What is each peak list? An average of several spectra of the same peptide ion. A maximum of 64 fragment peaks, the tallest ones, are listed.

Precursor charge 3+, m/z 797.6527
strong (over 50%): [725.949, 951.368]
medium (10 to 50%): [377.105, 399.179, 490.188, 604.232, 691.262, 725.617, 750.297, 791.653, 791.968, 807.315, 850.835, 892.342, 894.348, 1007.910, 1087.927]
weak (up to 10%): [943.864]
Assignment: SEC[Carbamidomethyl]INSSNPYHEC[Carbamidomethyl]SDYC[Carbamidomethyl]LR (90%)
Mods: carbamidomethylation on C3, carbamidomethylation on C13 and carbamidomethylation on C17
Share of listed intensity explained: 94%
Bond coverage: 7 of 18
Order not fixed by the main ion series: S1-E2, P9-R19
Marked peaks:
b3: 377.105
b4: 490.188
b5: 604.232
b6: 691.262
y17^3: 725.617
y17^3+i: 725.949
y11^2: 750.297
precursor-NH3^3: 791.968
y12^2: 807.315
y13^2: 850.835
b8: 892.342
y14^2: 894.348
y15^2: 951.368
y16^2: 1007.910
y17^2: 1087.927

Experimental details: Sample origin: Zea mays. Ions fragmented via CID.